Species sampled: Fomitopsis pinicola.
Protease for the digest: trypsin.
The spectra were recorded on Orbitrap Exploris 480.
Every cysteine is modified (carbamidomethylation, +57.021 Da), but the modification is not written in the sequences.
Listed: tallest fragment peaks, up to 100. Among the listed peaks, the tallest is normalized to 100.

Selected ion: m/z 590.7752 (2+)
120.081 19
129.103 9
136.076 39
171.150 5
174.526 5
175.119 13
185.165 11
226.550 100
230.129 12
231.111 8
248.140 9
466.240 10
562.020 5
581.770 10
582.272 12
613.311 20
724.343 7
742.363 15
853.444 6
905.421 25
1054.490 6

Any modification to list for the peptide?
Nope.

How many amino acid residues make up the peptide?
9 residues long.

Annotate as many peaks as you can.
175.119 y1 +R, 466.240 y4 +GSF, 613.311 y5 +F, 742.363 y6 +E, 905.421 y7 +Y, 724.343 y6-H2O, 248.140 a2, 581.770 precursor-H2O^2, 582.272 precursor-NH3^2, 120.081 imm(F), 136.076 imm(Y)

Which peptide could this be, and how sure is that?
QFYEFGSFR
Estimated confidence: secure

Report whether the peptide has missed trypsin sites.
No site was missed.

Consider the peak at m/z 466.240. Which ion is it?
That's y4 at m/z 466.240, in other words the last 4 residues (GSFR), charge 1+.

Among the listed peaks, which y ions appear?
y1, y4, y5, y6 and y7.

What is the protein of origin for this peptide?
Beta-mannosidase B (FOMPIDRAFT_63148, S8F6W3, Fomitopsis schrenkii), residues 684 to 692.